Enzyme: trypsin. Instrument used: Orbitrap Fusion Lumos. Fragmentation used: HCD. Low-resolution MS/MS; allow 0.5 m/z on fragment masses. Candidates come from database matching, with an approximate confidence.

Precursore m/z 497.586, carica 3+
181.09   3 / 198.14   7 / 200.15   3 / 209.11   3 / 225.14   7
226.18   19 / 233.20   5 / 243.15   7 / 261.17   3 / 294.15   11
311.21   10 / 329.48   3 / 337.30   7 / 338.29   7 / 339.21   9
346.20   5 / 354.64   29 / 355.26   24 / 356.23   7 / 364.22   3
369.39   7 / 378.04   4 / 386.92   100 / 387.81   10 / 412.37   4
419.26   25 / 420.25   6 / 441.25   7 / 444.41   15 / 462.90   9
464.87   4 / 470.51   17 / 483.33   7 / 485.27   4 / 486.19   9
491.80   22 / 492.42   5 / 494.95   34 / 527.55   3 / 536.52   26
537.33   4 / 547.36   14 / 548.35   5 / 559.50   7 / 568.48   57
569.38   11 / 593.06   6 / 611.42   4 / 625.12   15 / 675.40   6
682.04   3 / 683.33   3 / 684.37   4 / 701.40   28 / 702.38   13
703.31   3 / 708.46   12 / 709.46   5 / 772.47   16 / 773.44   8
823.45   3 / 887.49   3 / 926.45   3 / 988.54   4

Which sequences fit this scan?
QNIFTDPQKPM[Oxidation]R
Reliability: high

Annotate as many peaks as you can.
419.26 [y3], 547.36 [y4], 675.40 [y5], 772.47 [y6], 386.92 [y6(2+)], 887.49 [y7], 444.41 [y7(2+)], 988.54 [y8], 494.95 [y8(2+)], 568.48 [y9(2+)], 625.12 [y10(2+)], 682.04 [y11(2+)], 243.15 [b2], 225.14 [b2-H2O], 226.18 [b2-NH3], 339.21 [b3-NH3], 485.27 [b4-H2O], 701.40 [b6-H2O], 491.80 [prec-H2O(3+)], 420.25 [y3 13C], 548.35 [y4 13C], 702.38 [b6-H2O 13C], 773.44 [y6 13C]

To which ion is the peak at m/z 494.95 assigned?
The m/z 494.95 peak is y8(2+), meaning the last 8 residues (TDPQKPMR), charge 2+.